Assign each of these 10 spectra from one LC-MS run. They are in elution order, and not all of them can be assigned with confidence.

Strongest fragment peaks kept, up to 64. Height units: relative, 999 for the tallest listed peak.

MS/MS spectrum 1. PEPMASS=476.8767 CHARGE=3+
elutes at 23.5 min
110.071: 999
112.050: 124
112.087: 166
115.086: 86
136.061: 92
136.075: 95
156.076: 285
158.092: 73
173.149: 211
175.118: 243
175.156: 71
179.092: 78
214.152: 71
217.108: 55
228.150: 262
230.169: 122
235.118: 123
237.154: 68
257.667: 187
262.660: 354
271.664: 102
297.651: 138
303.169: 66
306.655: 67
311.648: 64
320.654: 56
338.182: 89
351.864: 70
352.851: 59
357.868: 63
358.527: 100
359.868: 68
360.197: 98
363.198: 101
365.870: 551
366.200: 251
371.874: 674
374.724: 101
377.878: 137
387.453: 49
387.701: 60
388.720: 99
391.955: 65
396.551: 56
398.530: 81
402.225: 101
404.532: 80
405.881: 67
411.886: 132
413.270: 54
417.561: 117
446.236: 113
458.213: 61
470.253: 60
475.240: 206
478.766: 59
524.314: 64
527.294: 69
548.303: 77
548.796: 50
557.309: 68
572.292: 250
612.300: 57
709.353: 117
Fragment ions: 156.08 -> y1 +H, 475.24 -> y3 +YR, 612.30 -> y4 +H, 306.66 -> y4++, 709.35 -> y5 +P, 458.21 -> y3-NH3, 228.15 -> b2-H3PO4++, 311.65 -> b3-H3PO4++, 110.07 -> immonium H, 112.09 -> immonium R-NH3, 136.08 -> immonium Y, 230.17 -> whole tag
Best match: [TMT6plex]-S[Phospho]RS[Phospho]PHYRH, 99%
Calculated monoisotopic mass: 1427.6064 Da; Protein: CLK4-associating serine/arginine rich protein (CLASRP, Q8N2M8); Species: Homo sapiens

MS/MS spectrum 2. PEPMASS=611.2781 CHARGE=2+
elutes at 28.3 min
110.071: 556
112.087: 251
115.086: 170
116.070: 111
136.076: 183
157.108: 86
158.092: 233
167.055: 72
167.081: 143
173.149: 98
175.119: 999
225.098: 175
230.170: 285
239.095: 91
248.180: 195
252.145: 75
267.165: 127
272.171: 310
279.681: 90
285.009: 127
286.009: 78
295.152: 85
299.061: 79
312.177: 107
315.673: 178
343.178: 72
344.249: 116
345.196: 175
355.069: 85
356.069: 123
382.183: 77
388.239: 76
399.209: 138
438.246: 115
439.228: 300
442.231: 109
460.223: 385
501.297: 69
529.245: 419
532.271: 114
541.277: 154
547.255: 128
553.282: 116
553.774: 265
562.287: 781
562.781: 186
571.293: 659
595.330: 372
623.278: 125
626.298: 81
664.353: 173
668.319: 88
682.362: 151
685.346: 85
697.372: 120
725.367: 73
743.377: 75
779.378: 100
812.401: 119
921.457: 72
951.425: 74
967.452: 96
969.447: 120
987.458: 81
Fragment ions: 175.12 -> y1 +R, 312.18 -> y2 +H, 399.21 -> y3 +S, 595.33 -> y5 +PV, 345.20 -> b1 +[TMT6plex]-D, 460.22 -> b2 +D, 157.11 -> y1-H2O, 158.09 -> y1-NH3, 295.15 -> y2-NH3, 382.18 -> y3-NH3, 664.35 -> y6-H3PO4, 779.38 -> y7-H3PO4, 529.25 -> b3-H3PO4, 626.30 -> b4-H3PO4, 725.37 -> b5-H3PO4, 812.40 -> b6-H3PO4, 562.29 -> precursor-H3PO4++, 225.10 -> int(SH), 110.07 -> immonium H, 112.09 -> immonium R-NH3, 230.17 -> whole tag
Best match: [TMT6plex]-DDS[Phospho]PVSHR, 99%
Calculated monoisotopic mass: 1220.5390 Da; Protein: Cyclin-dependent kinase 13 (CDK13, Q14004); Species: Homo sapiens

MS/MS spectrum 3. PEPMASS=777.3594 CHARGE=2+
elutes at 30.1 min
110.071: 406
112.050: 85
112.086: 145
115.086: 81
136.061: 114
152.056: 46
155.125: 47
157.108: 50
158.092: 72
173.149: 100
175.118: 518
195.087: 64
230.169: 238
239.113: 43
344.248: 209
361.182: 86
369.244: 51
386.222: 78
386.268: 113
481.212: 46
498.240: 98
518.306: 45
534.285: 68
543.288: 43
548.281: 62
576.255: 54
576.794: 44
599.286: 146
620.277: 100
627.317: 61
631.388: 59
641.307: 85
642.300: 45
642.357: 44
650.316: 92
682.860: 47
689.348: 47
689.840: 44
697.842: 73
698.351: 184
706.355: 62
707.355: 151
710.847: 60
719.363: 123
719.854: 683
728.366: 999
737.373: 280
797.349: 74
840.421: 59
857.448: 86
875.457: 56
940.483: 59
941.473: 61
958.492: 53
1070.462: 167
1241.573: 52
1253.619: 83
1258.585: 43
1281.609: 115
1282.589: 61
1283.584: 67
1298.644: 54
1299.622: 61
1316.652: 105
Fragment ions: 175.12 -> y1 +R, 361.18 -> y3 +GE, 498.24 -> y4 +H, 599.29 -> y5 +T, 386.27 -> b1 +[TMT6plex]-R, 157.11 -> y1-H2O, 158.09 -> y1-NH3, 481.21 -> y4-NH3, 797.35 -> y7-H3PO4, 1070.46 -> y9-H3PO4, 642.36 -> b3-NH3, 857.45 -> b5-H3PO4, 958.49 -> b6-H3PO4, 548.28 -> b7-H3PO4++, 576.79 -> b8-H3PO4++, 1281.61 -> b9-H3PO4, 641.31 -> b9-H3PO4++, 518.31 -> a2, 631.39 -> a3, 728.37 -> precursor-H3PO4++, 195.09 -> int(HG), 239.11 -> int(TH), 110.07 -> immonium H, 112.09 -> immonium R-NH3, 230.17 -> whole tag
Best match: [TMT6plex]-RC[Carbamidomethyl]LS[Phospho]ETHGER, 90%; alternatively [TMT6plex]-RC[Carbamidomethyl]LSET[Phospho]HGER, 10%
Too few site-determining ions to place the modification firmly.
Calculated monoisotopic mass: 1552.7020 Da; Protein: E3 SUMO-protein ligase CBX4 (CBX4, O00257); Species: Homo sapiens

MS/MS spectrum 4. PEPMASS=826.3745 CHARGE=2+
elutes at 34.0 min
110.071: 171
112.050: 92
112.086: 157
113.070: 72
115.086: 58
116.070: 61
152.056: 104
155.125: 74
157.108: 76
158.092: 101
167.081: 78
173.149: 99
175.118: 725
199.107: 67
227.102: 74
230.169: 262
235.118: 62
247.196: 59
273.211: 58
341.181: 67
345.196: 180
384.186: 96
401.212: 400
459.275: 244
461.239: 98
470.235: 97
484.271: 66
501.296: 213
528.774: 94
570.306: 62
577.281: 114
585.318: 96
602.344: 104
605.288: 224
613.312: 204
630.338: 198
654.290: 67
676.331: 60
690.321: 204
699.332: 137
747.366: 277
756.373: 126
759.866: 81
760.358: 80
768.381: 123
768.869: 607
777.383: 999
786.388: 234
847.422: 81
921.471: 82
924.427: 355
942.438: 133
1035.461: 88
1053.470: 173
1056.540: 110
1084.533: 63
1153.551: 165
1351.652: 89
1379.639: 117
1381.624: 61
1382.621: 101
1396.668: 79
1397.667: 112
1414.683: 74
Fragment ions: 175.12 -> y1 +R, 401.21 -> y3 +PE, 345.20 -> b1 +[TMT6plex]-D, 501.30 -> b2 +R, 630.34 -> b3 +E, 921.47 -> b6 +PHG, 461.24 -> b6++, 1084.53 -> b7 +Y, 157.11 -> y1-H2O, 158.09 -> y1-NH3, 384.19 -> y3-NH3, 470.24 -> y4-H3PO4, 690.32 -> y6-H3PO4, 924.43 -> y8-H3PO4, 1053.47 -> y9-H3PO4, 605.29 -> y10-H3PO4++, 484.27 -> b2-NH3, 613.31 -> b3-NH3, 847.42 -> b5-NH3, 1153.55 -> b8-H3PO4, 577.28 -> b8-H3PO4++, 1379.64 -> b10-H3PO4, 602.34 -> a3, 1056.54 -> a7, 777.38 -> precursor-H3PO4++, 199.11 -> int(EP-CO), 227.10 -> int(EP), 235.12 -> int(PH), 110.07 -> immonium H, 112.09 -> immonium R-NH3, 230.17 -> whole tag
Best match: [TMT6plex]-DREPHGYS[Phospho]PER, 99%
Calculated monoisotopic mass: 1650.7354 Da; Protein: Fibrosin-1-like protein (FBRSL1, Q9HCM7); Species: Homo sapiens

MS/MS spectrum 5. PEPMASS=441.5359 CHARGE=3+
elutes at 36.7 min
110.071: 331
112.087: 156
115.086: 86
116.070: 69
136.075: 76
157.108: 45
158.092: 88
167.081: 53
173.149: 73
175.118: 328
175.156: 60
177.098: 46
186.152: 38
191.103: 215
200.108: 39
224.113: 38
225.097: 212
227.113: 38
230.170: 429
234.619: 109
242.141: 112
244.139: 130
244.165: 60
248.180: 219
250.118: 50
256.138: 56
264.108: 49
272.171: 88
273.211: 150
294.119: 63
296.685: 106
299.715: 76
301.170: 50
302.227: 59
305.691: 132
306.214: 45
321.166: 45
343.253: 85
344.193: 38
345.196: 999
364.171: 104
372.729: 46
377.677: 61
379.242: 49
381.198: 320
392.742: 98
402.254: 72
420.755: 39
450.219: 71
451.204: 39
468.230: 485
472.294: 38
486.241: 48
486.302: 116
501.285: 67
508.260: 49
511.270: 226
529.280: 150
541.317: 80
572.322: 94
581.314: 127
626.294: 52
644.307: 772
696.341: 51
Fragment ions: 175.12 -> y1 +R, 345.20 -> b1 +[TMT6plex]-D, 529.28 -> b3 +PS, 644.31 -> b4 +D, 157.11 -> y1-H2O, 158.09 -> y1-NH3, 244.14 -> y2-H3PO4, 381.20 -> y3-H3PO4, 191.10 -> y3-H3PO4++, 468.23 -> y4-H3PO4, 234.62 -> y4-H3PO4++, 581.31 -> y5-H3PO4, 696.34 -> y6-H3PO4, 511.27 -> b3-H2O, 626.29 -> b4-H2O, 501.29 -> a3, 225.10 -> int(SH), 110.07 -> immonium H, 112.09 -> immonium R-NH3, 230.17 -> whole tag
Best match: [TMT6plex]-DPSDLSHS[Phospho]R, 99%
Calculated monoisotopic mass: 1321.5866 Da; Protein: Endonuclease/exonuclease/phosphatase family domain-containing protein 1 (EEPD1, Q7L9B9); Species: Homo sapiens

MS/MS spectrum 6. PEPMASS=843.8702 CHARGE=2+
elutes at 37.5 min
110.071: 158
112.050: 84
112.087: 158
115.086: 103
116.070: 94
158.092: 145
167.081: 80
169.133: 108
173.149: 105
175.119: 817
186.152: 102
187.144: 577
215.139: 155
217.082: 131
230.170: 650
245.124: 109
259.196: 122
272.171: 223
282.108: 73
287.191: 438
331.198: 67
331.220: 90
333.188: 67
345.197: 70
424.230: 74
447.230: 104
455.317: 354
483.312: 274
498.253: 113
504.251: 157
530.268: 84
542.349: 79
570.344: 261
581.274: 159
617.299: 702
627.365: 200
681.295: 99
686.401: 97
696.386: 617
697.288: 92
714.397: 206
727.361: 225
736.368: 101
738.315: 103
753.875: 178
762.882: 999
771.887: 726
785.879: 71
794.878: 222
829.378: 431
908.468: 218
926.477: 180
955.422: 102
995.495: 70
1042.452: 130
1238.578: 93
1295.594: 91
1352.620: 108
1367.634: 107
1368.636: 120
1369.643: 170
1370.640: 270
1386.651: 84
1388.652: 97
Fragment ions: 175.12 -> y1 +R, 333.19 -> y3 +AS, 447.23 -> y4 +N, 287.19 -> b1 +[TMT6plex]-G, 483.31 -> b3 +PV, 570.34 -> b4 +S, 627.37 -> b5 +G, 714.40 -> b6 +S, 926.48 -> b8 +PD, 158.09 -> y1-NH3, 245.12 -> y2-NH3, 530.27 -> y5-CH4SO, 696.39 -> b6-H2O, 908.47 -> b8-H2O, 995.50 -> b9-H3PO4, 259.20 -> a1, 455.32 -> a3, 542.35 -> a4, 686.40 -> a6, 794.88 -> precursor-H3PO4++, 112.09 -> immonium R-NH3, 230.17 -> whole tag
Best match: [TMT6plex]-GPVSGSPDS[Phospho]M[Oxidation]NASR, 65%; alternatively [TMT6plex]-GPVSGS[Phospho]PDSM[Oxidation]NASR, 35%
Too few site-determining ions to place the modification firmly.
Protein: Inhibitor of nuclear factor kappa-B kinase subunit beta (IKBKB, O14920); Species: Homo sapiens

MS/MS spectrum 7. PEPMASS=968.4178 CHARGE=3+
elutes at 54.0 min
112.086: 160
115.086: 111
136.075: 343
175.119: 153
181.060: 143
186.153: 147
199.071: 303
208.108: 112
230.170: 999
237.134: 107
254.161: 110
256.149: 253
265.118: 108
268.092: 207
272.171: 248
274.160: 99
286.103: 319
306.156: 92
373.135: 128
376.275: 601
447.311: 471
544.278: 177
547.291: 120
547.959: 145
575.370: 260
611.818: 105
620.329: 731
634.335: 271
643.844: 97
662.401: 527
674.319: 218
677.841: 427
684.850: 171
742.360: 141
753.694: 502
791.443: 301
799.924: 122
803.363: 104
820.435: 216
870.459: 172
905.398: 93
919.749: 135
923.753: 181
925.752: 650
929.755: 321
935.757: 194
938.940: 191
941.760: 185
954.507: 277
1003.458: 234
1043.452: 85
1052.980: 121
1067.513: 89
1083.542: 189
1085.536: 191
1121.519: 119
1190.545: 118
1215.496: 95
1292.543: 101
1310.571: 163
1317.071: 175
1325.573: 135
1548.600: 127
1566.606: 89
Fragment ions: 376.28 -> y1 +K[TMT6plex], 447.31 -> y2 +A, 575.37 -> y3 +Q, 662.40 -> y4 +S, 791.44 -> y5 +E, 954.51 -> y6 +Y, 1083.54 -> y7 +E, 620.33 -> y8++ +R, 677.84 -> y9++ +D, 742.36 -> y10++ +E, 938.94 -> y13++ +TYE, 1003.46 -> y14++ +E, 611.82 -> y8-NH3++, 1121.52 -> y16-NH3++, 199.07 -> b2-H2O, 286.10 -> b3-H2O, 373.14 -> b4-H2O, 1566.61 -> b14-H3PO4, 1215.50 -> b21-H3PO4++, 935.76 -> precursor-H3PO4+++, 254.16 -> int(PR), 265.12 -> int(TY), 112.09 -> immonium R-NH3, 136.08 -> immonium Y, 230.17 -> whole tag
Best match: [Acetyl]-SSSSSS[Phospho]PRETYEEDREYESQAK[TMT6plex], 25%; alternatively [Acetyl]-SSS[Phospho]SSSPRETYEEDREYESQAK[TMT6plex], 20%; alternatively [Acetyl]-S[Phospho]SSSSSPRETYEEDREYESQAK[TMT6plex], 20%; alternatively [Acetyl]-SS[Phospho]SSSSPRETYEEDREYESQAK[TMT6plex], 20%
Too few site-determining ions to place the modification firmly.

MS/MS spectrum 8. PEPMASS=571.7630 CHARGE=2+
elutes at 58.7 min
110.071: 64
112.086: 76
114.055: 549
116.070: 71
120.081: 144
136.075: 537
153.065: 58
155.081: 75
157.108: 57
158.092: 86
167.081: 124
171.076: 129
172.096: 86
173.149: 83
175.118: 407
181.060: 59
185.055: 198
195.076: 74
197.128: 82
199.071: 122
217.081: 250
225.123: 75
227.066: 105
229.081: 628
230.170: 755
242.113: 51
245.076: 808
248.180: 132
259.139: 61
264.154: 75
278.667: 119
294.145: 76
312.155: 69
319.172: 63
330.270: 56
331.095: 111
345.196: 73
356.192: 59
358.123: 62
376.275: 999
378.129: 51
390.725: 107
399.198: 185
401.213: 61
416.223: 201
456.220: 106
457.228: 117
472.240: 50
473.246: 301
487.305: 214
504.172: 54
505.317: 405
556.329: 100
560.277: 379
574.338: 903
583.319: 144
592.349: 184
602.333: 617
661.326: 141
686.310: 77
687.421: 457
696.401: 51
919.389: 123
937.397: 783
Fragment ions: 376.28 -> y1 +K[TMT6plex], 505.32 -> y2 +E, 114.06 -> b1 +[Acetyl]-A, 229.08 -> b2 +D, 358.12 -> b3 +E, 487.31 -> y2-H2O, 574.34 -> y3-H3PO4, 687.42 -> y4-H3PO4, 230.17 -> whole tag
Best match: [Acetyl]-ADELS[Phospho]EK[TMT6plex], 99%
Calculated monoisotopic mass: 1141.5107 Da; Protein: Caveolin-1 (CAV1, Q03135); Species: Homo sapiens

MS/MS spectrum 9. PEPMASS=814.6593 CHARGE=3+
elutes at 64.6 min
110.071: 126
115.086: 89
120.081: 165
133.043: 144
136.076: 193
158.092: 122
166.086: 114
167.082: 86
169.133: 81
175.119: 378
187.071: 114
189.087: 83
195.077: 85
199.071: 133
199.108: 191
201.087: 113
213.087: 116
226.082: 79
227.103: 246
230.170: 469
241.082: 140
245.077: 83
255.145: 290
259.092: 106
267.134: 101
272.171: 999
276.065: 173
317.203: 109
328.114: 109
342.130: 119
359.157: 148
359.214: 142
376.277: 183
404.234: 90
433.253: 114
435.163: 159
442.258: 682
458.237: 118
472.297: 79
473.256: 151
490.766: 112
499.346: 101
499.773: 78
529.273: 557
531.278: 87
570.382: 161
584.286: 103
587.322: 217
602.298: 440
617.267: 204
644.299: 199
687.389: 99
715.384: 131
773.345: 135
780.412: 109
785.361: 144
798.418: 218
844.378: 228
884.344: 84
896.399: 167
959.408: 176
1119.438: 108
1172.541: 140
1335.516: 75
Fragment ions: 175.12 -> y1 +R, 272.17 -> y2 +P, 458.24 -> y4 +GE, 529.27 -> y5 +A, 644.30 -> y6 +D, 773.35 -> y7 +E, 844.38 -> y8 +A, 959.41 -> y9 +D, 1119.44 -> y10 +C[Carbamidomethyl], 1335.52 -> y12 +SE, 317.20 -> b1 +[TMT6plex]-S, 404.23 -> b2 +S, 158.09 -> y1-NH3, 255.15 -> y2-NH3, 473.26 -> b3-H3PO4, 602.30 -> b4-H3PO4, 715.38 -> b5-H3PO4, 896.40 -> b6-H3PO4, 133.04 -> immonium C(cam), 230.17 -> whole tag
Best match: [TMT6plex]-SSS[Phospho]EIT[Phospho]LSEC[Carbamidomethyl]DAEDAGEPR, 95%
Calculated monoisotopic mass: 2440.9546 Da; Protein: Signal-induced proliferation-associated 1-like protein 3 (SIPA1L3, O60292); Species: Homo sapiens

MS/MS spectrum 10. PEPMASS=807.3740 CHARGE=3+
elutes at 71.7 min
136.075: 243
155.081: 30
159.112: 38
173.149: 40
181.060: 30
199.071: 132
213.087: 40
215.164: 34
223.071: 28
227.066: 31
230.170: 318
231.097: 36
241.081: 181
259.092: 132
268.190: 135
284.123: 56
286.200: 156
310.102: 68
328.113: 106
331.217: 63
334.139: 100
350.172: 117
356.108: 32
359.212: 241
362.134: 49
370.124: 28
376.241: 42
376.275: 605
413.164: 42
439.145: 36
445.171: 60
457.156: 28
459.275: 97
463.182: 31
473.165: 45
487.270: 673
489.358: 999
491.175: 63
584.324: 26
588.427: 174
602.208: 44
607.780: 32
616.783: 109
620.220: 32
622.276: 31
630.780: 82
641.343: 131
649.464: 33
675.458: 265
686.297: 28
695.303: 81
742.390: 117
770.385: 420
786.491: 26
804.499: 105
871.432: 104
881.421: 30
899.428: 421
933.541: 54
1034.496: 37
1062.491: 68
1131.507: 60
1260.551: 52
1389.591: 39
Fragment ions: 376.28 -> y1 +K[TMT6plex], 489.36 -> y2 +L, 588.43 -> y3 +V, 675.46 -> y4 +S, 804.50 -> y5 +E, 933.54 -> y6 +E, 359.21 -> b1 +[TMT6plex]-E, 487.27 -> b2 +Q, 584.32 -> b3 +P, 641.34 -> b4 +G, 770.39 -> b5 +E, 899.43 -> b6 +E, 1062.49 -> b7 +Y, 286.20 -> y3-NH3++, 786.49 -> y5-H2O, 881.42 -> b6-H2O, 1131.51 -> b8-H3PO4, 1260.55 -> b9-H3PO4, 1389.59 -> b10-H3PO4, 331.22 -> a1, 459.28 -> a2, 742.39 -> a5, 871.43 -> a6, 1034.50 -> a7, 155.08 -> int(PG), 231.10 -> int(EE-CO), 241.08 -> int(EE-H2O), 259.09 -> int(EE), 284.12 -> int(PGE), 413.16 -> int(PGEE), 136.08 -> immonium Y, 230.17 -> whole tag
Best match: [TMT6plex]-EQPGEEYS[Phospho]EEEESVLK[TMT6plex], 99%
Calculated monoisotopic mass: 2419.1085 Da; Protein: Serine/threonine-protein kinase Nek1 (NEK1, Q96PY6); Species: Homo sapiens

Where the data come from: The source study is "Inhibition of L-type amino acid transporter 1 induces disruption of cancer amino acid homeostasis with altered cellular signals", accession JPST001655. Taxonomy: Homo sapiens. Experimental condition: material: biliary tract cancer cells; strain: KKU-100; time: 15 min; extract: Fe(III)-IMAC phosphopeptide enrichment. The proteins were cleaved with trypsin. Instrument of acquisition: Q Exactive.